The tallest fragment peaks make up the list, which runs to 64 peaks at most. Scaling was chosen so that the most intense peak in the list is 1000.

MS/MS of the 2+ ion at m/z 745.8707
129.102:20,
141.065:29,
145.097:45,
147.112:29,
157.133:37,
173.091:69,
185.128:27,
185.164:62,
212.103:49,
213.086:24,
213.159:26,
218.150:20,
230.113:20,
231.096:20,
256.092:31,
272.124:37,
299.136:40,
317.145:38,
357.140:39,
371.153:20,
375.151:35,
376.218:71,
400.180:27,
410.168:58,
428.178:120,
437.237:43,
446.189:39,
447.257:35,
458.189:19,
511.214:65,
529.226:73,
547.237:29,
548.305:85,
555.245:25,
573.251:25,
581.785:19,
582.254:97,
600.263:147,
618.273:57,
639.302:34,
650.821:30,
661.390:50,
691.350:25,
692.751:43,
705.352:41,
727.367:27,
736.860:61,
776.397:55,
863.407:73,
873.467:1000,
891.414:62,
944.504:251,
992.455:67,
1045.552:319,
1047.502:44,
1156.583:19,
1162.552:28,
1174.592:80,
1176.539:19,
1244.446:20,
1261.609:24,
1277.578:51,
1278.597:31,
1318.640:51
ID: ATGSETTPDISAAAAK, strong
Mods: none
Calculated monoisotopic mass: 1489.7260 Da
Error: +0.6 ppm
Matched intensity: 34%
Residues the ladder does not order: A1-T2, T7-A14
Ions assigned: 1045.552 -> y11, 944.504 -> y10, 428.178 -> b5-H2O, 1174.592 -> y12, 529.226 -> b6-H2O, 173.091 -> b2, 736.860 -> precursor-H2O^2, 1318.640 -> y14, 212.103 -> b3-H2O, 145.097 -> a2, 299.136 -> b4-H2O, 446.189 -> b5, 317.145 -> b4, 375.151 -> int. TGSE, 650.821 -> y14-H2O^2, 547.237 -> b6, 147.112 -> y1, 1261.609 -> y13, 230.113 -> b3, 129.102 -> y1-H2O, 218.150 -> y2, 1156.583 -> y12-H2O

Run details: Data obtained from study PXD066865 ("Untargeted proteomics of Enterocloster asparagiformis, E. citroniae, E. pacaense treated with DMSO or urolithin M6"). Sample details: material: cell lysate; treatment: vehicle (DMSO); time: 4 h. Proteolysis: trypsin. MS instrument: Orbitrap Fusion.